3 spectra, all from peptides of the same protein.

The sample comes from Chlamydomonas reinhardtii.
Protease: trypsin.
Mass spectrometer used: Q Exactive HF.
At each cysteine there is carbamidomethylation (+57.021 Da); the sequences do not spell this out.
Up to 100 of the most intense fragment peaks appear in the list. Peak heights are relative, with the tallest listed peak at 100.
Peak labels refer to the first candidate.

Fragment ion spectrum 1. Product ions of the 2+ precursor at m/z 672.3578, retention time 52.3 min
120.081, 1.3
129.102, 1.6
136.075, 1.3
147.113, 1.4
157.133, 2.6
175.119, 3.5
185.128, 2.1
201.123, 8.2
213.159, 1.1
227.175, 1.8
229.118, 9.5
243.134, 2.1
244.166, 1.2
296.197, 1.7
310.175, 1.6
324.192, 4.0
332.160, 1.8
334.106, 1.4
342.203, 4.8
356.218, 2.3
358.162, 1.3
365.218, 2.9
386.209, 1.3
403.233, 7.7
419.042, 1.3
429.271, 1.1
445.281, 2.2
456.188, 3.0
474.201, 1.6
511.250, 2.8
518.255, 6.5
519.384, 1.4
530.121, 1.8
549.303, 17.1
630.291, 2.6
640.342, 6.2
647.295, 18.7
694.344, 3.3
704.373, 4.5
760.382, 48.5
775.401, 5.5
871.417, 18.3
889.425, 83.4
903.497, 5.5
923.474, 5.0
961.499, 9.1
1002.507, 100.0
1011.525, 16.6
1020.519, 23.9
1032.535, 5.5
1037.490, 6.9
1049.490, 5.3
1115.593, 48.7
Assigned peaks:
y8: 1002.507
y7: 889.425
y9: 1115.593
y6: 760.382
y5: 647.295
y7-H2O: 871.417
b2: 229.118
a2: 201.123
y3: 403.233
y4: 518.255
b8-H2O: 923.474
b3: 342.203
b3-H2O: 324.192
y1: 175.119
internal-ILE: 356.218
internal-LE: 243.134
internal-IL: 227.175
internal-LED: 358.162
internal-VI: 213.159
Putative peptide: EVILELEDVER
Match probability: 99%
Competing matches: none

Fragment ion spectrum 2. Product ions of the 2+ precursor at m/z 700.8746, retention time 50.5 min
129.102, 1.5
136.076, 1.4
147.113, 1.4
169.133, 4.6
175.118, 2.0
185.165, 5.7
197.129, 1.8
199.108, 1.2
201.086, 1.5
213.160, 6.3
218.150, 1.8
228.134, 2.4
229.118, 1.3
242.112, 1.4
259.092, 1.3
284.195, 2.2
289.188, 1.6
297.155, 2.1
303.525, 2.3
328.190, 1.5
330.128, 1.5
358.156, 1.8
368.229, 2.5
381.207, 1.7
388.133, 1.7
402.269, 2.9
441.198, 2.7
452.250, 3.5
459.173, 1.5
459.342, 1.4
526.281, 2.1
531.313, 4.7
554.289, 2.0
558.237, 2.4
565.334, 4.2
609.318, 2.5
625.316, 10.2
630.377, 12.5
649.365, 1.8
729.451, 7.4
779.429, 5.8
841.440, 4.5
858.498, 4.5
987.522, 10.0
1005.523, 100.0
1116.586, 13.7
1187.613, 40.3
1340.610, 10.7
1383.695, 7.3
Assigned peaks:
y9: 1005.523
internal-PEDVLA: 625.316
y7: 779.429
internal-PV-CO: 169.133
y5: 565.334
y4: 452.250
internal-VPED: 441.198
b4: 297.155
internal-PV: 197.129
y2: 218.150
y1-H2O: 129.102
y1: 147.113
immonium Y: 136.076
Putative peptide: AGAPVPEDVLAYAK
Match probability: 99%
Competing matches: none
Probable second peptide in the scan: VLAEEEVVELAAK [z=2] - b2 213.160, b3 284.195, y3 289.188, y4 402.269, y5 531.313, y6 630.377, y7 729.451, y8 858.498, y11 1187.613

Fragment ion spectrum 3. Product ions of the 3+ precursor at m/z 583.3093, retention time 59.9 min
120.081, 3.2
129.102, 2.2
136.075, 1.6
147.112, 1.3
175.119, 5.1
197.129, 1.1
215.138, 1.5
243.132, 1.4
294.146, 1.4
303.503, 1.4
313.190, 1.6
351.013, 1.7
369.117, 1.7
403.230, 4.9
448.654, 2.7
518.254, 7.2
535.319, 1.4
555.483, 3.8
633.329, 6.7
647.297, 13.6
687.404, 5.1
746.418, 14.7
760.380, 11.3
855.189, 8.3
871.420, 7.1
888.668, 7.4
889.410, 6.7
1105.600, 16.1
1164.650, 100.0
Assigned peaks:
b6: 746.418
y5: 647.297
y6: 760.380
y4: 518.254
y7-H2O: 871.420
y7: 889.410
b5: 633.329
y1: 175.119
y3: 403.230
immonium F: 120.081
Putative peptide: FEKEVILELEDVER
Match probability: 99%
Competing matches: none

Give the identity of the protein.
Light-harvesting complex stress-related protein 1, chloroplastic (LHCSR1, P93664).

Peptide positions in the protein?
AGAPVPEDVLAYAK (34-47), FEKEVILELEDVER (224-237), EVILELEDVER (227-237).

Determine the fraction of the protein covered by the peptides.
11% of the protein: 28 of 253 residues.